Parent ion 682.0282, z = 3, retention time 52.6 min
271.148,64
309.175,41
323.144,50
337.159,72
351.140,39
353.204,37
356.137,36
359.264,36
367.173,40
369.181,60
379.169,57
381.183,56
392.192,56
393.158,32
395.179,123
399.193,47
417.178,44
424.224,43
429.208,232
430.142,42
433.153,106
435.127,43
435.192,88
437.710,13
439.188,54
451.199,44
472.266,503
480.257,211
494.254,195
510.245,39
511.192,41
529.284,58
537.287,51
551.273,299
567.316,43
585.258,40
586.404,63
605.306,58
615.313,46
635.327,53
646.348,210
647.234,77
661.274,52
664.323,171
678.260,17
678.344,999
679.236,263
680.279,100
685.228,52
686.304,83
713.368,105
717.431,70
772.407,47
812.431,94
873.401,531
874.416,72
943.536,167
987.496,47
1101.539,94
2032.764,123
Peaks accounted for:
359.264	y3 +KVL
717.431	y6 +MLN
943.536	y8 +PE
472.266	y8^2
529.284	y9^2 +N
874.416	b7
437.710	b7^2
987.496	b8 +I
494.254	b8^2
1101.539	b9 +N
551.273	b9^2
664.323	b11^2 +PE
713.368	int. PEMLNK
Matches:
  MQLKPM(ox)EINPEMLNKVL (prob. 0.75)
  M(ox)QLKPMEINPEMLNKVL (prob. 0.15)
Species: Camelus dromedarius
Neutral mass: 2043.063 Da

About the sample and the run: Species: Camelus dromedarius. Sample conditions: run type: fraction series; material: supraoptic nucleus; setting: summer; extract: aqueous 2,5-dihydroxybenzoic acid extract, C18 HPLC fraction. The spectra come from peptides that were not subjected to protease digestion. The instrument was impact HD.